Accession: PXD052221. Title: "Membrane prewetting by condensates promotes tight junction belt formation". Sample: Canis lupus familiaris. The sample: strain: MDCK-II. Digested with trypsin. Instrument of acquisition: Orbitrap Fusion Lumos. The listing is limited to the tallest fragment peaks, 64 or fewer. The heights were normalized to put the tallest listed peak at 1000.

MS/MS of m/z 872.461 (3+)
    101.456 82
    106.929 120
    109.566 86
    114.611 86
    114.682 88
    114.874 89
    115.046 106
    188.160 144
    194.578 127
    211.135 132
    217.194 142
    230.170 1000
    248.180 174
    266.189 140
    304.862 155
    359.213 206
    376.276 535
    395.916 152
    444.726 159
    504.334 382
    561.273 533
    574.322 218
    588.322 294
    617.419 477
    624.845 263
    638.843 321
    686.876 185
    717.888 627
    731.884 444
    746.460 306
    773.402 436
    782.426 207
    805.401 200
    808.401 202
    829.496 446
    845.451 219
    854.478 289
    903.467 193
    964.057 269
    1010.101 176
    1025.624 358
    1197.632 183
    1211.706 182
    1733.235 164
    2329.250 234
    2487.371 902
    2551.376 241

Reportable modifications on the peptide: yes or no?
Affirmative: a TMT 6/10/11-plex tag on the N-terminus, a TMT 6/10/11-plex tag on K4, oxidation on M9, oxidation on M11 and a TMT 6/10/11-plex tag on K15.

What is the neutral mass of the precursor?
Take the m/z, subtract 1.00728, multiply what remains by 3, and you get 2614.361 Da.

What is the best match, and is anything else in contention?
[+229.1629]-ESDK[+229.1629]QETWM[+15.9949]LM[+15.9949]ELQK[+229.1629] (99%)

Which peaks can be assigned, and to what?
  230.170 intact tag
  359.213 b1+
  376.276 y1+
  504.334 y2+
  561.273 b3+
  588.322 b6++
  617.419 y3+
  638.843 b7++
  731.884 b8++
  746.460 y4+
  805.401 b9++
  829.496 y5-CH4SO+

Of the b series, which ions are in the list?
b1, b3, b6, b7, b8 and b9.

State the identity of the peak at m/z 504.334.
m/z 504.334 represents y2+, namely the last 2 residues (QK), charge 1+.